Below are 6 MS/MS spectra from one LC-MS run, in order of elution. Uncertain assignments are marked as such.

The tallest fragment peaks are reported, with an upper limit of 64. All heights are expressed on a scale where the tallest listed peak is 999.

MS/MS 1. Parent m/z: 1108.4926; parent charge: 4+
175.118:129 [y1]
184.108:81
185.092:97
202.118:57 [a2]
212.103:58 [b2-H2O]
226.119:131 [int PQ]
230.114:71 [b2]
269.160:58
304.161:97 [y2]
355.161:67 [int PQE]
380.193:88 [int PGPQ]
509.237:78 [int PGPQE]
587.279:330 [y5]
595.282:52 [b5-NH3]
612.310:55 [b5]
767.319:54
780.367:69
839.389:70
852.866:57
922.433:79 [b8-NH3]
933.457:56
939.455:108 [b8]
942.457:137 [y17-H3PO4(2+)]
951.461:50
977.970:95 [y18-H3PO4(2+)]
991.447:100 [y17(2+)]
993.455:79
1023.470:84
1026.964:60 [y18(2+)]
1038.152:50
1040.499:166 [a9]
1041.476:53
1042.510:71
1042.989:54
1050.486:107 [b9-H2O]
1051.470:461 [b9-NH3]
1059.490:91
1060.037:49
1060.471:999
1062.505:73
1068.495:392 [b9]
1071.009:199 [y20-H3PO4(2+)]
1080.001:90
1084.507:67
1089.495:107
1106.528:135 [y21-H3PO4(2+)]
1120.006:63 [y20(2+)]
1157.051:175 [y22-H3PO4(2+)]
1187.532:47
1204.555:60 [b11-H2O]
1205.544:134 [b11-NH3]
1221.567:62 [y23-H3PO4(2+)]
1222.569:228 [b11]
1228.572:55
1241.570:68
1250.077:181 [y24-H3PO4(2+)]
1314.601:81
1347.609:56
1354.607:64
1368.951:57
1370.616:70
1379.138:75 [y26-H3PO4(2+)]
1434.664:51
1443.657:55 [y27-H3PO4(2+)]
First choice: QTPERPTEEPGPQEEEGETAGEAPQVHHAATERTS(+79.97)PGEER [80%]; alternatively QTPERPTEEPGPQEEEGETAGEAPQVHHAATERT(+79.97)SPGEER [10%]; alternatively QTPERPTEEPGPQEEEGETAGEAPQVHHAAT(+79.97)ERTSPGEER [5%]

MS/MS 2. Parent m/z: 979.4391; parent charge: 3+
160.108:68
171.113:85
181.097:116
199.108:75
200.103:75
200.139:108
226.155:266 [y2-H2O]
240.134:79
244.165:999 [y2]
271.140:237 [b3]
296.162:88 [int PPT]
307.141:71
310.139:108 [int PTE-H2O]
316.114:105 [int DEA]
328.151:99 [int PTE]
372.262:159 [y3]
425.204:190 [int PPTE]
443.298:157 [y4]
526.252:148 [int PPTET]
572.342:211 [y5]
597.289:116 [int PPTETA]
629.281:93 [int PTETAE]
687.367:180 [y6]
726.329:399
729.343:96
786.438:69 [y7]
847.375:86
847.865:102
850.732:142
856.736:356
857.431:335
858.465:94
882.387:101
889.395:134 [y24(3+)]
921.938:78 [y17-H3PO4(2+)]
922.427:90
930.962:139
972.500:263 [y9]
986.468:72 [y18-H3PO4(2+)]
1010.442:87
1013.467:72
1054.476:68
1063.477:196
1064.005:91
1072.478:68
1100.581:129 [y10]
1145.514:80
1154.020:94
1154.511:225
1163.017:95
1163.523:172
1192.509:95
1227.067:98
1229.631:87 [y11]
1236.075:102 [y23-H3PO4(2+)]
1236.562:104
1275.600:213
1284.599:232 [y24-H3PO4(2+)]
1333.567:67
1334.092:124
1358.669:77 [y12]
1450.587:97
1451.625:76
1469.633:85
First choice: AAQPPTETAES(+79.97)SQAEEEKDAVDEAKPK [50%]; alternatively AAQPPTETAESS(+79.97)QAEEEKDAVDEAKPK [45%]

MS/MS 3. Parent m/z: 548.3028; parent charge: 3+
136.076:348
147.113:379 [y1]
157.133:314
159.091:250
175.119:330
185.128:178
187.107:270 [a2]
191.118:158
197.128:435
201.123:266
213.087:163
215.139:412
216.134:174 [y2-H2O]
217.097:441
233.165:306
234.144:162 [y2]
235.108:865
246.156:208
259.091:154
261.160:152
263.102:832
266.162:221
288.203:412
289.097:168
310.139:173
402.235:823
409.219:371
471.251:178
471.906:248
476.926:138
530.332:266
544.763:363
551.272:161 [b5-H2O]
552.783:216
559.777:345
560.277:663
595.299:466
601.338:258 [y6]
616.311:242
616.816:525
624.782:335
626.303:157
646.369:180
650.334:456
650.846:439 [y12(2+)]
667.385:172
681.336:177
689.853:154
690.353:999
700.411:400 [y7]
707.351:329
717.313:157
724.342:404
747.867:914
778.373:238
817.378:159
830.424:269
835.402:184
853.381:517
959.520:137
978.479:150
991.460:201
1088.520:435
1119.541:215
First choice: DVKPENFLVGRPGSK [90%]
Probably mixed in: ELEEWYAR (2+, m/z 548.26): 175.119 = y1 | 246.156 = y2 | 409.219 = y3 | 595.299 = y4 | 724.342 = y5 | 853.381 = y6

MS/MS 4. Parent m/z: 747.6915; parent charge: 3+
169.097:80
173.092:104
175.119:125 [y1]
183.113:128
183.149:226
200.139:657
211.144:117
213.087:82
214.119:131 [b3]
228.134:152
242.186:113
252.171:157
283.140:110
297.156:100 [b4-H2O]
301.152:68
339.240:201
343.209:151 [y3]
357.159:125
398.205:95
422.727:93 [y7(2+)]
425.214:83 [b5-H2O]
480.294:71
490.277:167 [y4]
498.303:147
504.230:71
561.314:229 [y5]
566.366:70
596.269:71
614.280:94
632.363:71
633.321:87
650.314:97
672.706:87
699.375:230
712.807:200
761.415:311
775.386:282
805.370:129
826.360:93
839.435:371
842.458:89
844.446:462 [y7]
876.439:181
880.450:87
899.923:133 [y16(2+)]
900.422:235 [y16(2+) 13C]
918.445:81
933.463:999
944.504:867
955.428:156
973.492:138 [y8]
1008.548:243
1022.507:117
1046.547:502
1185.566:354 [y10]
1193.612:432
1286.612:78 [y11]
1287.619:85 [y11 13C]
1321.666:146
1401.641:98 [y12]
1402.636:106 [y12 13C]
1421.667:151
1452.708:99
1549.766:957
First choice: AAATQPDGKDTPDEPWAFPAR [99%]

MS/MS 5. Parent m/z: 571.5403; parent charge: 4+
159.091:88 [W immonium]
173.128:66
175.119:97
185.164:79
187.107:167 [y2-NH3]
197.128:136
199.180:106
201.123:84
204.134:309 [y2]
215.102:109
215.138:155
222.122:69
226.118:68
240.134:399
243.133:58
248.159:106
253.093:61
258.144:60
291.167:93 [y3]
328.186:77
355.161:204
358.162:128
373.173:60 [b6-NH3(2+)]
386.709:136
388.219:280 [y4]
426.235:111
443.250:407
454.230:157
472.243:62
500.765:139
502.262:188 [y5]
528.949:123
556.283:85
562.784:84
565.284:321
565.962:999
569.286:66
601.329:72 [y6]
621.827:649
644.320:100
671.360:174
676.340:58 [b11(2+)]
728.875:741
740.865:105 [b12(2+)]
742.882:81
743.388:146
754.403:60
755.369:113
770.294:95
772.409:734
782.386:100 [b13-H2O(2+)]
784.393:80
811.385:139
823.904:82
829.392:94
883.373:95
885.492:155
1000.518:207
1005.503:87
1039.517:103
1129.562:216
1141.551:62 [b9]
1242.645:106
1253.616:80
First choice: WFKDGQELHPLETTVNPSGK [90%]
Probably mixed in: EKDVLEDIPRWEGK (3+, m/z 571.97): 258.144 = b2 | 472.243 = b4 | 772.409 = y6 | 829.392 = b7 | 885.492 = y7 | 1000.518 = y8 | 1129.562 = y9 | 1242.645 = y10

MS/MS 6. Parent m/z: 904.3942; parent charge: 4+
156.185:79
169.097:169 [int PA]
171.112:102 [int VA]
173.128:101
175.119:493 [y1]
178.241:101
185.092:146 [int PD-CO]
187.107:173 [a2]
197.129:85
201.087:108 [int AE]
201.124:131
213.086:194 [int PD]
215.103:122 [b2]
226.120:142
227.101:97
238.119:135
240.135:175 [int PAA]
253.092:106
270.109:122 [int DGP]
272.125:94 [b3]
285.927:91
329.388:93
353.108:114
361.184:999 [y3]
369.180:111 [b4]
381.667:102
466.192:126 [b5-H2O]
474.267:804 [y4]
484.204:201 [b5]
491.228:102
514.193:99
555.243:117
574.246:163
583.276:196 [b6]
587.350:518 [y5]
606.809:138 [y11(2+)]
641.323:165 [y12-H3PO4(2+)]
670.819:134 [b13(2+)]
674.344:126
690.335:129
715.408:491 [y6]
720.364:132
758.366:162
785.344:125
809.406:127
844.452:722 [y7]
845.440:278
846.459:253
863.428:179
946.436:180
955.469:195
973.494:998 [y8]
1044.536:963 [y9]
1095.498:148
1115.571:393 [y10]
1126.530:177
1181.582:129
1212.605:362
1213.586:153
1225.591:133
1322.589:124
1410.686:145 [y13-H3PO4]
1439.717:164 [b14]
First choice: VDGPDVALKDSDQVAQS(+79.97)DGEES(+79.97)PAAEEQLLGER [95%]

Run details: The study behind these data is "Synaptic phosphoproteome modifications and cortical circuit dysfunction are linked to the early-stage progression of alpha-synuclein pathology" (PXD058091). Organism of origin: Mus musculus. Cortex homogenized in ammonium bicarbonate with inhibitors, acetone precipitated, reduced/alkylated (iodoethanol), barocycler trypsin digestion, C18 desalting, PolyMAC phosphopeptide enrichment; nanoLC C18 160-min gradient, Orbitrap Fusion Lumos DDA HCD. Experimental condition: strain: C57; material: sensorimotor cortex homogenate; treatment: alpha-synuclein preformed fibrils; time: 3 months post-injection; extract: phosphopeptide enrichment (PolyMAC). The digest was prepared with trypsin. Fragmentation: HCD; instrument: Orbitrap Fusion Lumos.